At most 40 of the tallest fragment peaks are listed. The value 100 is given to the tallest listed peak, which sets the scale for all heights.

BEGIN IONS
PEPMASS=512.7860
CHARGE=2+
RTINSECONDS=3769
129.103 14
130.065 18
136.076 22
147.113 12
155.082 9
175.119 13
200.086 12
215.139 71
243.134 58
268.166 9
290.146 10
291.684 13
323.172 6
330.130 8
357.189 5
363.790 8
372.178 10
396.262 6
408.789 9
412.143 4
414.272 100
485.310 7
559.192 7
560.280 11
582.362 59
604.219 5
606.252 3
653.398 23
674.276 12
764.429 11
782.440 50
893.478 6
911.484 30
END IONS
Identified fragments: y1 147.113 | y4 414.272 | y5 485.310 | y6 582.362 | y6++ 291.684 | y7 653.398 | y8 782.440 | y9 911.484 | b2 243.134 | b3 372.178 | y1-H2O 129.103 | y4-H2O 396.262 | y8-H2O 764.429 | y9-H2O 893.478 | a2 215.139 | internal PG 155.082 | internal PGI 268.166 | internal PAPG 323.172 | internal EEA 330.130
Assignment: IEEAPAPGIK
Confidence in the match: very strong
Next best: none in contention
Precursor error: -2.5 ppm; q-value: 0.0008; Source protein: Methylcrotonoyl-CoA carboxylase subunit alpha, mitochondrial (MCCC1, Q96RQ3); Species: Homo sapiens

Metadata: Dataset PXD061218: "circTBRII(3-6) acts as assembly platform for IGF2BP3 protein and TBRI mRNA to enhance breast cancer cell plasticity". Species sampled: Homo sapiens. Experimental condition: strain: MDA-MB-231; material: cell lysate; extract: RNA pull-down with biotinylated antisense probe, on-bead tryptic digest. The protease here was trypsin. Spectra were acquired by HCD fragmentation; the instrument was Orbitrap Exploris 480.